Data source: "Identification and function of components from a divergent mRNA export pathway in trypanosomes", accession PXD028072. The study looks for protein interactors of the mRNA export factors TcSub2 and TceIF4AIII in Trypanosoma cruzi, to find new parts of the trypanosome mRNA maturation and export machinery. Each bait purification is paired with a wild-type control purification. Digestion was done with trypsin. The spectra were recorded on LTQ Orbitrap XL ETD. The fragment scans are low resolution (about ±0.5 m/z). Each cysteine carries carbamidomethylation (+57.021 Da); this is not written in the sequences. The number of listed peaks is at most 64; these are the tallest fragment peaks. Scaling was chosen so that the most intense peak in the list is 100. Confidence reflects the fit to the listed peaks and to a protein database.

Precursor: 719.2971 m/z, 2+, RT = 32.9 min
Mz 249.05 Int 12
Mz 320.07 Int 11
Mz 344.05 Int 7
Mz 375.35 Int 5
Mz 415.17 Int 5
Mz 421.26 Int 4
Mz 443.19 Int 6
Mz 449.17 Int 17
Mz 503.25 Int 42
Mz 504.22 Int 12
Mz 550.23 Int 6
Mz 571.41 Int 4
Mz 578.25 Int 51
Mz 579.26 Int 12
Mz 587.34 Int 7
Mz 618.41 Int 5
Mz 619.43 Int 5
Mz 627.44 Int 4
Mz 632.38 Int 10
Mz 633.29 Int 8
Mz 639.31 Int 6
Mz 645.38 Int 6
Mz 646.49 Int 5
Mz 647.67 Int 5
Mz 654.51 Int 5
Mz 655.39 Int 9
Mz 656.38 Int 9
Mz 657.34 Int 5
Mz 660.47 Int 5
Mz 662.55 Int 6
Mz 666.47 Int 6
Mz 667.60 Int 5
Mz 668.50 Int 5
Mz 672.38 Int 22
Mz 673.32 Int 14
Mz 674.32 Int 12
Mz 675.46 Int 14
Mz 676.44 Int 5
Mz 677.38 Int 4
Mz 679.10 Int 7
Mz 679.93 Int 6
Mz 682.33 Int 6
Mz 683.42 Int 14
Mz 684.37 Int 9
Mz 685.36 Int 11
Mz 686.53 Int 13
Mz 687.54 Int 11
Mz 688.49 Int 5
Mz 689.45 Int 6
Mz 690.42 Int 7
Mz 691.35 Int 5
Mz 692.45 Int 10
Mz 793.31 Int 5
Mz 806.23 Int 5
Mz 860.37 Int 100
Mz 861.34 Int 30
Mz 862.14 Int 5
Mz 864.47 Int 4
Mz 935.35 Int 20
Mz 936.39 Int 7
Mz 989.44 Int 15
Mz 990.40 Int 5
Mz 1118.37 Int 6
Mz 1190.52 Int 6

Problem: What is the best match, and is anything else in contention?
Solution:
* [-17.0265]-QHAEEPMEPACR, high, 99%

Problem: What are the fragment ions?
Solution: 249.05 is b2, 320.07 is b3, 421.26 is a4, 449.17 is b4, 503.25 is y4, 504.22 is y4 13C, 550.23 is a5, 578.25 is b5, 579.26 is b5 13C, 632.38 is y5, 806.23 is b7, 860.37 is y7, 861.34 is y7 13C, 935.35 is b8, 936.39 is b8 13C, 989.44 is y8, 990.40 is y8 13C, 1118.37 is y9

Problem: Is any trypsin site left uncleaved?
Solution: No.

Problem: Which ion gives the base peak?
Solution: At m/z 860.37 the ion is y7, which denotes the last 7 residues (PMEPACR), charge 1+.